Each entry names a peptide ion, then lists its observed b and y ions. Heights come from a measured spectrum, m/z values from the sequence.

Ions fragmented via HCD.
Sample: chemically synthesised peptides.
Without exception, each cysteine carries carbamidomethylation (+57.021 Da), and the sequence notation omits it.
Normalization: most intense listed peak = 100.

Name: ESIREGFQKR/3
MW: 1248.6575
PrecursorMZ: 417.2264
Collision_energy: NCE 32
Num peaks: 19
152.111 2 y2++
175.119 81 y1
216.140 2 y3++
217.082 3 b2
289.674 6 y4++
303.214 52 y2
318.185 14 y5++
382.706 3 y6++
431.272 80 y3
460.757 47 y7++
486.267 5 b4
517.299 51 y8++
538.280 6 b9++
560.815 100 y9++
578.341 19 y4
635.362 18 y5
672.331 8 b6
764.405 10 y6
819.400 5 b7

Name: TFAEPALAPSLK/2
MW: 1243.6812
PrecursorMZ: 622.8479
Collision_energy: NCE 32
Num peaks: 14
147.113 3 y1
249.123 65 b2
260.197 3 y2
320.160 39 b3
347.229 2 y3
398.750 21 y8++
444.282 65 y4
449.203 7 b4
515.319 19 y5
628.403 12 y6
699.440 8 y7
796.493 100 y8
925.535 9 y9
996.572 32 y10

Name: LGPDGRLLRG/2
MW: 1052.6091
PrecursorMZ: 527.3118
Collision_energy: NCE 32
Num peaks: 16
171.113 6 b2
232.140 2 y2
307.708 2 y5++
336.219 100 y6++
345.224 2 y3
355.203 1 b7++
383.193 2 b4
393.733 1 y7++
442.259 12 y8++
458.309 6 y4
470.770 20 y9++
489.796 15 b9++
596.315 3 b6
671.431 1 y6
709.399 2 b7
822.483 3 b8

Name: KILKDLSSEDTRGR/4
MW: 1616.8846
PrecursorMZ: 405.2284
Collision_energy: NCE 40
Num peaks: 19
175.119 8 y1
194.624 2 y3++
232.140 15 y2
242.186 8 b2
245.148 100 y4++
302.662 9 y5++
355.270 3 b3
367.183 4 y6++
410.699 19 y7++
421.881 1 y11+++
454.215 45 y8++
489.289 4 y4
510.757 28 y9++
568.271 23 y10++
604.316 1 y5
632.318 9 y11++
688.860 4 y12++
820.391 1 y7
907.423 2 y8

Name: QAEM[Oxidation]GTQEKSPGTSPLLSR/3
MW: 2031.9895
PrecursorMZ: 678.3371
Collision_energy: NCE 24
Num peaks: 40
175.119 2 y1
200.103 16 b2
262.151 4 y2
293.190 20 y5++
329.146 7 b3
336.706 12 y6++
375.235 4 y3
387.229 3 y7++
464.267 100 y9++
476.181 3 b4
488.319 3 y4
507.783 24 y10++
510.227 2 b9++
533.202 1 b5
553.743 14 b10++
571.830 16 y11++
585.372 63 y5
602.269 2 b11++
630.780 1 b12++
634.250 3 b6
636.351 13 y12++
672.404 30 y6
681.304 2 b13++
700.381 15 y13++
724.820 3 b14++
750.904 7 y14++
762.309 2 b7
773.452 12 y7
779.415 41 y15++
830.473 22 y8
852.933 19 y16++
891.351 5 b8
917.454 33 y17++
927.526 73 y9
952.973 11 y18++
1014.558 22 y10
1019.446 3 b9
1106.478 5 b10
1142.653 1 y11
1271.695 1 y12

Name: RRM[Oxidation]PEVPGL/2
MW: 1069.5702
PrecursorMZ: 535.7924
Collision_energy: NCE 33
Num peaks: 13
132.102 2 y1
189.123 2 y2
286.176 100 y3
313.210 4 b2
343.674 31 b5++
385.245 10 y4
393.208 13 b6++
441.734 2 b7++
460.245 5 b3
470.245 4 b8++
611.340 6 y6
686.340 3 b5
785.409 4 b6

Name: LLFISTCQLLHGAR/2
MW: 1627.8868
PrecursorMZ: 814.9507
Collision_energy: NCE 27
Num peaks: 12
227.175 63 b2
374.244 59 b3
440.236 30 y4
628.332 43 y11++
666.405 24 y6
701.867 78 y12++
794.463 36 y7
954.494 31 y8
1055.542 32 y9
1142.573 100 y10
1255.658 32 y11
1402.726 35 y12

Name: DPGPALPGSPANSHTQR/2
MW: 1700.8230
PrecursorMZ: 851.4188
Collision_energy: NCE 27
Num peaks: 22
175.119 5 y1
213.087 2 b2
270.108 2 b3
404.225 2 y3
438.198 10 b5
541.284 2 y4
551.282 57 b6
576.281 20 y11++
628.316 2 y5
632.823 5 y12++
648.335 2 b7
716.868 11 y14++
742.359 2 y6
745.379 9 y15++
792.389 3 b9
793.905 39 y16++
813.396 2 y7
910.449 14 y8
997.481 2 y9
1054.502 4 y10
1151.555 100 y11
1264.639 4 y12

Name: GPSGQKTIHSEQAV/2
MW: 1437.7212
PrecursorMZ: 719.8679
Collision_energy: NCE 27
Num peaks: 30
118.086 1 y1
155.081 3 b2
189.123 1 y2
242.114 3 b3
299.135 1 b4
317.182 9 y3
427.194 3 b5
446.225 3 y4
453.743 2 b9++
497.259 4 b10++
533.257 5 y5
555.289 5 b6
561.781 13 b11++
570.804 3 y10++
599.315 4 y11++
625.810 76 b12++
642.831 3 y12++
656.336 2 b7
661.328 100 b13++
670.315 17 y6
691.357 3 y13++
769.420 9 b8
783.400 2 y7
884.447 5 y8
906.479 18 b9
993.511 6 b10
1012.542 4 y9
1122.554 12 b11
1197.622 2 y11
1284.654 3 y12